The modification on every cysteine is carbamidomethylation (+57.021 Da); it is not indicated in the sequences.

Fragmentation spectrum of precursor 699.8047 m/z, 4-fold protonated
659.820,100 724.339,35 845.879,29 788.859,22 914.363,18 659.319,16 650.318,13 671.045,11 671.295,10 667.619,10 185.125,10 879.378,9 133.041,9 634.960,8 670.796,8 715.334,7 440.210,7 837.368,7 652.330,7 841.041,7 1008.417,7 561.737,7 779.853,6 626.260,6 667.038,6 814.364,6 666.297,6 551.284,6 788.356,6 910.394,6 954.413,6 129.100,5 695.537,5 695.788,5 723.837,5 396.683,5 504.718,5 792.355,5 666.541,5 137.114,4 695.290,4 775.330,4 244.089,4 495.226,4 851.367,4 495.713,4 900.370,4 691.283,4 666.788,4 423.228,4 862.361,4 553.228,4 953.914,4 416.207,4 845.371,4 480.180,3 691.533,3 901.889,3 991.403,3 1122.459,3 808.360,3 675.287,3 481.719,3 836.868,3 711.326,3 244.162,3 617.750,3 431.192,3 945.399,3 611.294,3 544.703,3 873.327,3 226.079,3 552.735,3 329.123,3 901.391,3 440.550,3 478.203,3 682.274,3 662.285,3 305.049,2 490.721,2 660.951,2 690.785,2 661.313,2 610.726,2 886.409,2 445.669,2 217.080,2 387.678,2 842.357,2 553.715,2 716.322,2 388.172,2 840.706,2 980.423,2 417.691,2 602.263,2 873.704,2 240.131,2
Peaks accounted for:
133.041	a1
185.125	y1
217.080	SE internal
226.079	EN-H2O internal
244.089	EN internal
329.123	b3
396.683	b7-H3PO4(2+)
423.228	y3
440.210	y11(3+)
440.550	y11(3+) iso1
445.669	b7(2+)
478.203	b4-NH3
480.180	b8-H2O(2+)
495.226	b4
504.718	b9-H3PO4(2+)
544.703	b9-H2O(2+)
551.284	y4
561.737	b10-H3PO4(2+)
610.726	b10(2+)
611.294	y10(2+)
626.260	b11-H3PO4(2+)
652.330	y5
659.820	y11(2+)
690.785	b12-H3PO4(2+)
691.283	b12-H3PO4(2+) iso1
695.290	precursor-H2O(4+)
695.537	precursor-NH3(4+)
695.788	precursor-NH3(4+) iso1
715.334	y12-H2O(2+)
724.339	y12(2+)
779.853	y13-H2O(2+)
788.859	y13(2+)
792.355	b7-H3PO4
836.868	y14-H2O(2+)
837.368	y14-NH3(2+)
845.879	y14(2+)
879.378	y22(3+)
901.391	y15-H2O(2+)
901.889	y15-NH3(2+)
910.394	y15(2+)
945.399	y16-NH3(2+)
953.914	y16(2+)
954.413	y16(2+) iso1
1008.417	b9-H3PO4
1122.459	b10-H3PO4
First choice: CPAR[+10.0083]LS[+79.9663]DSENEEPSR[+10.0083]GQMTQTHR[+10.0083]
Match probability: 98%
Modified residues: a heavy SILAC label on R4, phosphorylation on S6, a heavy SILAC label on R15 and a heavy SILAC label on R23; Elemental formula: C87[13C]18H173N26[15N]12O44PS2; Calculated monoisotopic mass: 2795.1895 Da; Precursor mass error: +0.1 ppm; Protein: E3 ubiquitin-protein ligase RNF169 (RNF169, Q8NCN4); Protein's organism: Homo sapiens; Order taken from the database: P2-A3, L5-D7, S14-M18, T21-H22

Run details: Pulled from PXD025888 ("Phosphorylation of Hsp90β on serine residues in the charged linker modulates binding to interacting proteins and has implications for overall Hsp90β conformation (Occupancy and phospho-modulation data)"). Organism(s): Homo sapiens. Instrument used: Orbitrap Fusion.